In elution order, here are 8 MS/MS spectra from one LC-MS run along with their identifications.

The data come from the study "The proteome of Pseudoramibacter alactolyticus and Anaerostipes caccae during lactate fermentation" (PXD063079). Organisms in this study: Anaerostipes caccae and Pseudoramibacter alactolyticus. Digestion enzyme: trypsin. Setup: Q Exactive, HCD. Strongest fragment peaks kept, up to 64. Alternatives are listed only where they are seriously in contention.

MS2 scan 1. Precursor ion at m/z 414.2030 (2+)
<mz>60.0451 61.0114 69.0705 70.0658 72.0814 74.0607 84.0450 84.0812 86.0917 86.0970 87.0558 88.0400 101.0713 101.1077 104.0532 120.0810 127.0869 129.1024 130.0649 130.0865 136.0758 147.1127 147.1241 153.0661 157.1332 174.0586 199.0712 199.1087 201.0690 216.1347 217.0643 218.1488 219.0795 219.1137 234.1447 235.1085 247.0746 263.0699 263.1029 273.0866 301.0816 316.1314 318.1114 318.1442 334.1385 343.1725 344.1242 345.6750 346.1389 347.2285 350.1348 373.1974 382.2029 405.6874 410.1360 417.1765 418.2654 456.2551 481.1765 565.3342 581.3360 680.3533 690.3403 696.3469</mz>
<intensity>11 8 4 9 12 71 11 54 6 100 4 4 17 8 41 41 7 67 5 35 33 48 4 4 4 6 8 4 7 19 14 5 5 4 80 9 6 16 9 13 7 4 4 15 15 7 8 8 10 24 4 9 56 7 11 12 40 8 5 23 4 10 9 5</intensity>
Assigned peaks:
- imm. S, 60.0451
- imm. K-NH3, 84.0812
- imm. L/I, 86.0970
- imm. D, 88.0400
- imm. K, 101.1077
- imm. M, 104.0532
- imm. F, 120.0810
- y1-H2O, 129.1024
- y1-NH3, 130.0865
- y1, 147.1127
- b2-CH4SO, 199.0712
- y2-H2O, 216.1347
- internal-FA, 219.1137
- y2, 234.1447
- internal-DF-CO, 235.1085
- b2, 263.0699
- internal-DF, 263.1029
- internal-DFA, 334.1385
- b3-CH4SO, 346.1389
- y3, 347.2285
- prec-CH4SO^2, 382.2029
- prec-NH3^2, 405.6874
- b3, 410.1360
- b4-CH4SO, 417.1765
- y4, 418.2654
- b4, 481.1765
- y5, 565.3342
Peptide candidates:
* M[Oxidation]DFALSK, probability 99%
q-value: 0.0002
Protein's organism: Anaerostipes caccae
Residues the ladder does not order: M1-D2

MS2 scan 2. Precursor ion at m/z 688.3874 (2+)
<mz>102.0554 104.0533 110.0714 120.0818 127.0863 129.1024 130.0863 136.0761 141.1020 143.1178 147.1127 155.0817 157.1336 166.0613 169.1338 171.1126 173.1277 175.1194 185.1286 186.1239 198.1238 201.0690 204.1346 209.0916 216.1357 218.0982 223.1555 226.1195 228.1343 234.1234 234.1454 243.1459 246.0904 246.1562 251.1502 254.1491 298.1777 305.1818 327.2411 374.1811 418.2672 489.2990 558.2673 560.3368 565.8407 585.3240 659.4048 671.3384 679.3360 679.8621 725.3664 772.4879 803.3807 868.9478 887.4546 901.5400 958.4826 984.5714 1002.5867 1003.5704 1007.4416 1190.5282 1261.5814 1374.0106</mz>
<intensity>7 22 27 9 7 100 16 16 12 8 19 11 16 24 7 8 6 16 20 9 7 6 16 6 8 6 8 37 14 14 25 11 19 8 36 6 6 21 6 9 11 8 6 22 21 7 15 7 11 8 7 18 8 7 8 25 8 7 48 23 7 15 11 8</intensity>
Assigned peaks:
- imm. E, 102.0554
- imm. M, 104.0533
- y1-H2O, 129.1024
- y1-NH3, 130.0863
- y1, 147.1127
- y2-H2O, 216.1357
- a2, 218.0982
- y2, 234.1454
- b2, 246.0904
- y3, 305.1818
- b3, 374.1811
- y4, 418.2672
- y5, 489.2990
- y6, 560.3368
- y11^2, 565.8407
- y7, 659.4048
- prec-NH3^2, 679.8621
- y8, 772.4879
- b8, 887.4546
- y9, 901.5400
- y10-H2O, 984.5714
- y10, 1002.5867
Peptide candidates:
* MNKTELVAAIASK, probability 99%
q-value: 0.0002
Protein's organism: Anaerostipes caccae
Residues the ladder does not order: M1-N2

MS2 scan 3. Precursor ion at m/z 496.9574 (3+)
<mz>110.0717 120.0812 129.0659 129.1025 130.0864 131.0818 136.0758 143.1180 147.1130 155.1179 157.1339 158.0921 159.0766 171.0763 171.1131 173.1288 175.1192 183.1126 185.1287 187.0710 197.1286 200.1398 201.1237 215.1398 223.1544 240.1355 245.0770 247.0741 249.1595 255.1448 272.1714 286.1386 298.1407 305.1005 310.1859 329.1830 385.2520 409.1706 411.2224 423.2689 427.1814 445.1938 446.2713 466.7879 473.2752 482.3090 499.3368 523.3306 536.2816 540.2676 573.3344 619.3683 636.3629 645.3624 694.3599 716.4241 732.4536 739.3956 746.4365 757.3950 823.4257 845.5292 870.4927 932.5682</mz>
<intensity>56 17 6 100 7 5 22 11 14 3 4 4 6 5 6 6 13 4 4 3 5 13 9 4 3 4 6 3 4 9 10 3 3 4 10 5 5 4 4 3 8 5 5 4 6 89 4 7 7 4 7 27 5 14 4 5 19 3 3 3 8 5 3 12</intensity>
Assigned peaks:
- imm. H, 110.0717
- y1-NH3, 158.0921
- internal-LS-CO, 173.1288
- y1, 175.1192
- b2-NH3, 183.1126
- b2, 200.1398
- internal-LS, 201.1237
- internal-ED, 245.0770
- y2-NH3, 255.1448
- y2, 272.1714
- y5^2, 310.1859
- b3, 329.1830
- y3, 385.2520
- y7^2, 423.2689
- b4-NH3, 427.1814
- internal-EDLS, 445.1938
- y8^2, 466.7879
- y12^3, 473.2752
- y4, 482.3090
- y9^2, 523.3306
- b5-NH3, 540.2676
- y5, 619.3683
- y11-H2O^2, 636.3629
- y11^2, 645.3624
- y6, 732.4536
- b7-H2O, 739.3956
- y7, 845.5292
- b8, 870.4927
- y8, 932.5682
Peptide candidates:
* AKEDLSILHPLPR, probability 99%
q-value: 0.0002
Protein's organism: Anaerostipes caccae
Residues the ladder does not order: none

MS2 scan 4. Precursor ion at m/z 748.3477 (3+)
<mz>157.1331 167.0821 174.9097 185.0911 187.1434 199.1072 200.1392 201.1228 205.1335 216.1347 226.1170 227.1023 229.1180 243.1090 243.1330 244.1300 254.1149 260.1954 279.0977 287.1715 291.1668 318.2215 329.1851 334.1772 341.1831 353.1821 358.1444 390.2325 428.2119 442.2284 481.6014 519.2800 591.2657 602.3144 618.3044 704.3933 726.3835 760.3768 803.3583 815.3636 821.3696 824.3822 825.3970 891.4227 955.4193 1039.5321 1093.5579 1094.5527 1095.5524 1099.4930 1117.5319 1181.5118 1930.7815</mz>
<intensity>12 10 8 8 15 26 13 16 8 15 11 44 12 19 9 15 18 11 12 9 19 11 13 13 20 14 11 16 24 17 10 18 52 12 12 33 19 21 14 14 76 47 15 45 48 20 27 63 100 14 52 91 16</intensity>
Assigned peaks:
- b2-H2O, 167.0821
- b2, 185.0911
- y2-H2O, 216.1347
- a3, 244.1300
- b3-H2O, 254.1149
- y3, 291.1668
- b4-H2O, 353.1821
- internal-PEM, 358.1444
- y4, 390.2325
- b5, 442.2284
- y5, 519.2800
- y11^2, 591.2657
- y6-CH4SO, 602.3144
- b8-H2O, 803.3583
- b8, 821.3696
- y8, 824.3822
- y9-CH4SO, 891.4227
- y9, 955.4193
- y11, 1181.5118
Peptide candidates:
* SPSVATYDLQPEMSAM[Oxidation]EVGSK, probability 90%
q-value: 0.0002
Protein's organism: Anaerostipes caccae
Residues the ladder does not order: S1-P2, S3-A5, T6-D8, L9-Q10, P11-E12, S14-M16, G19-K21

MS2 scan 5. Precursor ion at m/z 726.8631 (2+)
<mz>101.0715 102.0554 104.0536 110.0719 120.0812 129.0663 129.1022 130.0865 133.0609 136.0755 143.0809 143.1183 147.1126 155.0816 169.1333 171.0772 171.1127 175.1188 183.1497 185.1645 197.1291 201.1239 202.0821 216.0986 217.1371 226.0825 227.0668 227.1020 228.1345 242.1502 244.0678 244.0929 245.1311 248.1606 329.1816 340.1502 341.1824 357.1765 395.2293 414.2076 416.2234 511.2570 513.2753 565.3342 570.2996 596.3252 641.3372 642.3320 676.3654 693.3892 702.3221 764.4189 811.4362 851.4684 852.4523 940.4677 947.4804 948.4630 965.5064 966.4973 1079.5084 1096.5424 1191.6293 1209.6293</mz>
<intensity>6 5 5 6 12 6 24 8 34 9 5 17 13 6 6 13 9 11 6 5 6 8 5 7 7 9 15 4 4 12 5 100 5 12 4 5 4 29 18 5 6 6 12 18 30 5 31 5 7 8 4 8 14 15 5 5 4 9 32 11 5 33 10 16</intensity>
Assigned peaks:
- imm. Q, 101.0715
- imm. M, 104.0536
- imm. F, 120.0812
- y1-H2O, 129.1022
- y1-NH3, 130.0865
- internal-GL-CO, 143.1183
- y1, 147.1126
- internal-GL, 171.1127
- internal-NS, 202.0821
- a2, 216.0986
- internal-LM-CO, 217.1371
- b2-H2O, 226.0825
- b2-NH3, 227.0668
- internal-QL, 242.1502
- b2, 244.0929
- internal-LM, 245.1311
- y2, 248.1606
- a3, 329.1816
- b3-NH3, 340.1502
- b3, 357.1765
- y3, 395.2293
- y5, 565.3342
- y6-NH3, 676.3654
- y6, 693.3892
- y8, 851.4684
- y9, 965.5064
- y10, 1096.5424
- y11-H2O, 1191.6293
- y11, 1209.6293
Peptide candidates:
* DQLMNSAQGLFTK, probability 99%
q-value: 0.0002
Protein's organism: Anaerostipes caccae
Residues the ladder does not order: D1-Q2, S6-A7, G9-L10

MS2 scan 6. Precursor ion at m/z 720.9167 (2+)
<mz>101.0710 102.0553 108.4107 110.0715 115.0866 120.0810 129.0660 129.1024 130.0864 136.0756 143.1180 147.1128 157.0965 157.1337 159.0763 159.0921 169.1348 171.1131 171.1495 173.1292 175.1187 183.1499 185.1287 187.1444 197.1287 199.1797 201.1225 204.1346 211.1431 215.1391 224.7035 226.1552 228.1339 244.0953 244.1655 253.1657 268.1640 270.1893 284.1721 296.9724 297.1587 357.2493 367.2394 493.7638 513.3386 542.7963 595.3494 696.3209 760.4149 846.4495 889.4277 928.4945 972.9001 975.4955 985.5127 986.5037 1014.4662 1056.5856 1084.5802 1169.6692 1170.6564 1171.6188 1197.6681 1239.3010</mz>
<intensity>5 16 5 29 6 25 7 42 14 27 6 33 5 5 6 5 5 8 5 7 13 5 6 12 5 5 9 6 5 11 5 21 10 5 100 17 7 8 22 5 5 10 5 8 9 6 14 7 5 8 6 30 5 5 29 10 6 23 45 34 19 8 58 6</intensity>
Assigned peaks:
- imm. F, 120.0810
- y1-H2O, 129.1024
- y1-NH3, 130.0864
- y1, 147.1128
- internal-GV, 157.0965
- internal-PL-CO, 183.1499
- internal-PL, 211.1431
- y2-H2O, 226.1552
- y2, 244.1655
- b2-NH3, 253.1657
- b2, 270.1893
- y3, 357.2493
- b3, 367.2394
- y5, 513.3386
- b10^2, 542.7963
- b5, 595.3494
- b8, 928.4945
- b9, 985.5127
- y10-H2O, 1056.5856
- b10, 1084.5802
- a11, 1169.6692
- y11, 1171.6188
- b11, 1197.6681
Peptide candidates:
* IRPLDFADGVLPK, probability 99%
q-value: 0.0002
Protein's organism: Anaerostipes caccae
Residues the ladder does not order: I1-R2, L4-D5, F6-D8

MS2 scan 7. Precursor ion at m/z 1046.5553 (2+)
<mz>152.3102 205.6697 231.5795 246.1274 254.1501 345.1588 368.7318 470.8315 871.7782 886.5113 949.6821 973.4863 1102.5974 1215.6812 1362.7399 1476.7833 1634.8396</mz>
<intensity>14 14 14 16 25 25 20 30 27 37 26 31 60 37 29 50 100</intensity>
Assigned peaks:
- b3, 345.1588
- y7, 886.5113
- b9-NH3, 973.4863
- y9, 1102.5974
- y10, 1215.6812
- y11, 1362.7399
- y12, 1476.7833
- y14, 1634.8396
Peptide candidates:
* LAC[Carbamidomethyl]IGTNFITDWLLEGIR, probability 90%
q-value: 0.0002
Protein's organism: Anaerostipes caccae
Residues the ladder does not order: L1-C3, G5-T6, T10-D11, W12-R18

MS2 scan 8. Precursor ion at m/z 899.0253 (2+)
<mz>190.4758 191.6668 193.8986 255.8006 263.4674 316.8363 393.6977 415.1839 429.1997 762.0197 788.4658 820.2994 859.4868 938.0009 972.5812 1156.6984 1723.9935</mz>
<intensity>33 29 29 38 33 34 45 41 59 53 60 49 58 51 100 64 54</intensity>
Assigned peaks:
- internal-ADEV, 415.1839
- b4, 429.1997
- y8, 788.4658
- y9, 859.4868
- y10, 972.5812
- y12, 1156.6984
Peptide candidates:
* IADEVIAIIAGLAATEVK, probability 90%
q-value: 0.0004
Protein's organism: Anaerostipes caccae
Residues the ladder does not order: I1-E4, V5-I6, A7-I8, G11-K18